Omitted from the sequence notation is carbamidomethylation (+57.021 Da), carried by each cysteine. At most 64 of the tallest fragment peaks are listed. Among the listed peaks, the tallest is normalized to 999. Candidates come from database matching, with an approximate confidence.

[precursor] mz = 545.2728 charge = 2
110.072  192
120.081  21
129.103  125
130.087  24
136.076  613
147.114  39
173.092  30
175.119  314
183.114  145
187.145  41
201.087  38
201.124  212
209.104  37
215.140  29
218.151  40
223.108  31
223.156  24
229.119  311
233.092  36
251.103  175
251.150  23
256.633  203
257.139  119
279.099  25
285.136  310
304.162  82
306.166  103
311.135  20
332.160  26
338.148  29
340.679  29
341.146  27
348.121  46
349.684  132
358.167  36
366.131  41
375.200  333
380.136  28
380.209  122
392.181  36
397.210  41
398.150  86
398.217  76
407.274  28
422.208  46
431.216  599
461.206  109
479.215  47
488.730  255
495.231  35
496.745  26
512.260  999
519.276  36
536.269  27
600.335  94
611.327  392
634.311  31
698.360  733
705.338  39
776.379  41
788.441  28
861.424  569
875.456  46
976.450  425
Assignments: 175.12 y(1) +R | 304.16 y(2) +E | 375.20 y(3) +A | 512.26 y(4) +H | 256.63 y(4)(2+) | 611.33 y(5) +V | 306.17 y(5)(2+) | 698.36 y(6) +S | 349.68 y(6)(2+) | 861.42 y(7) +Y | 431.22 y(7)(2+) | 976.45 y(8) +D | 488.73 y(8)(2+) | 229.12 b(2) +LD | 392.18 b(3) +Y | 479.22 b(4) +S | 495.23 y(4)-17 | 340.68 y(6)-18(2+) | 422.21 y(7)-18(2+) | 461.21 b(4)-18 | 201.12 a(2) | 536.27 precursor-18(2+) | 173.09 AE-28 internal | 201.09 AE internal | 209.10 HA internal | 223.11 YS-28 internal | 233.09 YS-18 internal | 251.10 YS internal | 279.10 DY internal | 338.15 HAE internal | 348.12 DYS-18 internal | 366.13 DYS internal | 110.07 imm H | 136.08 imm Y
Leading candidate: LDYSVHAER
P(correct): 99%
PTMs: none
Elemental formula: C47H72N14O16
Precursor mass error: +5.5 ppm
Explained intensity: 80%
Cleavages seen: 8 of 8
Source protein: Protein canopy homolog 4 (CNPY4, Q8N129)
Residues: 98-106
Taxon: Homo sapiens
Observed mass: 1088.531 Da
Stretches of unproven order: none

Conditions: Species of origin: Homo sapiens. The experiment used HCD for fragmentation.